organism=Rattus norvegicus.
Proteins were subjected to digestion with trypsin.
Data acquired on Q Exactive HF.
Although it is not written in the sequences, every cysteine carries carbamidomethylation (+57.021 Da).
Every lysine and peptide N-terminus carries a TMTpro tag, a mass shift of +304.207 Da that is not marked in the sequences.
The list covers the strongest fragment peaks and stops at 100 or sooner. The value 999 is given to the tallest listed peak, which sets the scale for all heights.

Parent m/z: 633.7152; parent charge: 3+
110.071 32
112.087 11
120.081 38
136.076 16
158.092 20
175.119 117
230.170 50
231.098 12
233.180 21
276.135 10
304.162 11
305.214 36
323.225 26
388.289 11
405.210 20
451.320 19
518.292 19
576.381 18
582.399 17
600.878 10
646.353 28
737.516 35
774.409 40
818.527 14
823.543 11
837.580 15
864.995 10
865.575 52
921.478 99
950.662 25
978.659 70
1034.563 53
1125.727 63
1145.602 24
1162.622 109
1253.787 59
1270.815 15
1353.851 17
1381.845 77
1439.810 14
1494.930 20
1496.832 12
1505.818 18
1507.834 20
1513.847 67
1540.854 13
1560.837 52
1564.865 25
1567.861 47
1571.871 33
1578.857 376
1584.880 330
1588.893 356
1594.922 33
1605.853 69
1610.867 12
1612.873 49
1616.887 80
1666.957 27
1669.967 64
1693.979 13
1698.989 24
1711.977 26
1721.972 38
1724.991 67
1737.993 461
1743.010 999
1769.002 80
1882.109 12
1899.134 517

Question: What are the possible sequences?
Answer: KQIFQQLTER
Match confidence: almost certain

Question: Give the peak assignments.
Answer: [(112.09, "immonium R-NH3"), (120.08, "immonium F"), (158.09, "y1-NH3"), (175.12, "y1"), (304.16, "y2"), (305.21, "intact tag"), (405.21, "y3"), (518.29, "y4"), (646.35, "y5"), (737.52, "b1"), (774.41, "y6"), (837.58, "a2"), (865.58, "b2"), (921.48, "y7"), (950.66, "a3"), (978.66, "b3"), (1034.56, "y8"), (1125.73, "b4"), (1145.60, "y9-NH3"), (1162.62, "y9"), (1253.79, "b5"), (1353.85, "a6"), (1381.85, "b6"), (1494.93, "b7"), (1899.13, "parent")]

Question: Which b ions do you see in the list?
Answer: b1, b2, b3, b4, b5, b6 and b7.